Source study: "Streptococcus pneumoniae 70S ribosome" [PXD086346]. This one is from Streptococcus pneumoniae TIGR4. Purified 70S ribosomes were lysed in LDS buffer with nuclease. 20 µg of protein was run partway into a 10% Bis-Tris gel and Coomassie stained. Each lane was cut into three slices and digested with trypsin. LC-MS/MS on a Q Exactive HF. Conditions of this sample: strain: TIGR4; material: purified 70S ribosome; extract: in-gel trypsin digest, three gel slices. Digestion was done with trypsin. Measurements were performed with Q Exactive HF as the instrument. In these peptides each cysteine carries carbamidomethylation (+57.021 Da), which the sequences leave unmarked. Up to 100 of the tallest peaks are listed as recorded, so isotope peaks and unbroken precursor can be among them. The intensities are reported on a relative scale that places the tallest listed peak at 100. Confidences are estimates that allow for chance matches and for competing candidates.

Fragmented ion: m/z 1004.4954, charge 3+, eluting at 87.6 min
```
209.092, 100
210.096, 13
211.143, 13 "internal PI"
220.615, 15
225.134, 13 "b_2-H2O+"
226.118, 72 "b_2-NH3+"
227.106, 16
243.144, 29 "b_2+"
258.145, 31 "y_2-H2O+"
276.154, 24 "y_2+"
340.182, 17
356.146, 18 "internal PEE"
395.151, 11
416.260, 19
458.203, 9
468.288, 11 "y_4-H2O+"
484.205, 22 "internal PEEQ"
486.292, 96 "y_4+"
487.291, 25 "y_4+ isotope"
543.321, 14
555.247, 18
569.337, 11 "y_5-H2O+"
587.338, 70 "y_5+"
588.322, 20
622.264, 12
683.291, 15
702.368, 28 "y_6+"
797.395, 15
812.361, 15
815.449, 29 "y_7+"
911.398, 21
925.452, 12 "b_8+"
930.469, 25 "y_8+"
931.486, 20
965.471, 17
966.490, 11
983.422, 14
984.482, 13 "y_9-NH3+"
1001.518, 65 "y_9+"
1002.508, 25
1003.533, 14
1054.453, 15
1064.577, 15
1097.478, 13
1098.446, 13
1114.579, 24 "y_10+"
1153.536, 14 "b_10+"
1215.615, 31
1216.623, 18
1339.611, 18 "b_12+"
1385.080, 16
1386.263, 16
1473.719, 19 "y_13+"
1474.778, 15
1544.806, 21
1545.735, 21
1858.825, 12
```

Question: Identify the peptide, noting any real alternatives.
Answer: NKPEEQAQEVADKAEETIADLDTPIEK
Conf.: very high
Other contenders: none in contention

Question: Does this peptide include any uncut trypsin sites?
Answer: Yes; the enzyme missed 1, after K13.

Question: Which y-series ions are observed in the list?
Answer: y2, y4, y5, y6, y7, y8, y9, y10 and y13.